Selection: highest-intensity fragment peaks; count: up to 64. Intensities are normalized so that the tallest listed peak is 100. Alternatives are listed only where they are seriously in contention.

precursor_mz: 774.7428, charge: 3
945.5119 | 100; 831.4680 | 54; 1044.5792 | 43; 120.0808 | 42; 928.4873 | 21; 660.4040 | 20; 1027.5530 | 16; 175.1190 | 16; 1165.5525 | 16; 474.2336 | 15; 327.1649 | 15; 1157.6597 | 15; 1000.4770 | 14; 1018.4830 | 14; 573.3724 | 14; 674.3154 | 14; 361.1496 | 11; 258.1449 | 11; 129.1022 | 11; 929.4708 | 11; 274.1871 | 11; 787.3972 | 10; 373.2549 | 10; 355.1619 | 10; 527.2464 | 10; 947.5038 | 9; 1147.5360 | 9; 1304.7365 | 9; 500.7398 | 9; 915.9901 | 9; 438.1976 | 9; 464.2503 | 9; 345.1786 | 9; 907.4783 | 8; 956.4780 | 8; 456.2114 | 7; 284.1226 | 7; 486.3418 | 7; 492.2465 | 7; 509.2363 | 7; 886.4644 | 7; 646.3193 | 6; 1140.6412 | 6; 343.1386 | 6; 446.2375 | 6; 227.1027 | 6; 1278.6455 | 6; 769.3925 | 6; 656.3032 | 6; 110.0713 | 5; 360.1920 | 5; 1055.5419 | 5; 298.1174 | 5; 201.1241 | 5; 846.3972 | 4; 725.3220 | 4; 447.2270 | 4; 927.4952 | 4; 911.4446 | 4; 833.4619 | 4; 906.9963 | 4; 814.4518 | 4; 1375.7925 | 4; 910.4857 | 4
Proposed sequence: SGISFPEGATAFLVNGNSSLVVR - high, 99%
Monoisotopic mass: 2321.2016 Da | Mass error: +2.2 ppm | Explained intensity: 75% | Cleavages seen: 15 of 22 | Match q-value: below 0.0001 | From protein: Type II and III secretion system protein (Amuc_1098, B2UR39) | Location: 475-497 | Organism: Akkermansia muciniphila | Neutral mass: 2321.207 Da | Order not shown by the fragments: S1-I3, P6-A9, T10-A11, G16-N17
Fragment ions:
y1	175.1190
y2	274.1871
y3	373.2549
y4	486.3418
y5	573.3724
y6	660.4040
y8	831.4680
y9	945.5119
y10	1044.5792
y11	1157.6597
y12	1304.7365
y18(2+)	915.9901
b3	258.1449
b4	345.1786
b5	492.2465
b9	846.3972
b11	1018.4830
b12	1165.5525
b13	1278.6455
y9-H2O	927.4952
y9-NH3	928.4873
y9-H2O(2+)	464.2503
y10-NH3	1027.5530
y11-NH3	1140.6412
y18-NH3(2+)	907.4783
b4-H2O	327.1649
b5-H2O	474.2336
b11-H2O	1000.4770
b12-H2O	1147.5360
int. IS	201.1241
int. PE	227.1027
int. PEG	284.1226
int. PEGA	355.1619
int. PEGAT	456.2114
int. PEGATA	527.2464
imm. F	120.0808

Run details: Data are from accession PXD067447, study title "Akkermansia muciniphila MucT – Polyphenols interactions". The sample material stems from Akkermansia muciniphila ATCC BAA-835. Sample conditions: strain: MucT (ATCC BAA-835); material: cells; medium: basal medium; treatment: vehicle control; time: 21 h. Protein cleavage by trypsin. Fragmentation: HCD; instrument: Orbitrap Exploris 480.